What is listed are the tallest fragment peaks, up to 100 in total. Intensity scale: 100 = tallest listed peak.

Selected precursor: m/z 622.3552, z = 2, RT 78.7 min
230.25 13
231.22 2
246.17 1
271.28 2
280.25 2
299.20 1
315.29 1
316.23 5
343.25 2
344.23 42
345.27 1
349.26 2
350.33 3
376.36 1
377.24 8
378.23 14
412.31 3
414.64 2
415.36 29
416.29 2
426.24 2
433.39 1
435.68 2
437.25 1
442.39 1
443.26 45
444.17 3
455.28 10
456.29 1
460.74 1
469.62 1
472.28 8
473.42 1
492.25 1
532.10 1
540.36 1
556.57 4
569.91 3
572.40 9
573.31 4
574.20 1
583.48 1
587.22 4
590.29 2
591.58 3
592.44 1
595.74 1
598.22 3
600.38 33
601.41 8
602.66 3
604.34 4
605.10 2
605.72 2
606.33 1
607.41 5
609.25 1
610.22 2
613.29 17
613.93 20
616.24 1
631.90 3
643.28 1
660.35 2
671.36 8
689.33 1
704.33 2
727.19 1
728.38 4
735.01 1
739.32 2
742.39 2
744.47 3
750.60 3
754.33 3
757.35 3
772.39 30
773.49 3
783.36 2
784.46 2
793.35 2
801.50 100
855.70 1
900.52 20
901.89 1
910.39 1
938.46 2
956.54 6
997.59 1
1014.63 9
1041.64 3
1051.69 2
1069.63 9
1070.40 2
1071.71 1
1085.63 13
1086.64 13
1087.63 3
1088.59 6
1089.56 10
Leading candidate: (+229.16)-NVPMTPSLR
Confidence: very high
Next best: n/a
Modifications: a TMT 6/10/11-plex tag on the N-terminus
Molecular formula: C51[13C]4H95N14[15N]O15S
Calculated mass: 1242.6957 Da
Precursor error: +0.1 ppm
Bonds covered: 6 of 8
Taxon: Paratrimastix pyriformis
Neutral mass: 1242.696 Da
Stretches of unproven order: P3-M4, P6-S7
Peak identities:
ion	m/z
a1	316.23
b1	344.23
a2	415.36
b2	443.26
b2 isotope	444.17
y4-NH3	455.28
y4-NH3 isotope	456.29
y4	472.28
y4 isotope	473.42
prec-H2O 2+	613.29
b4	671.36
a5	744.47
b5-H2O	754.33
b5	772.39
b5 isotope	773.49
y7-H2O	783.36
y7	801.50
y8	900.52
b7	956.54
a8	1041.64
b8-H2O	1051.69
b8	1069.63

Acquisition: The sample under study is from Paratrimastix pyriformis. Conditions of this sample: material: cells; tmt channels: differential centrifugation subcellular fractions (LOPIT). Digest: trypsin. Peptides were fragmented with CID and the spectra were recorded on Orbitrap Fusion. The fragment scans are low resolution (about ±0.5 m/z).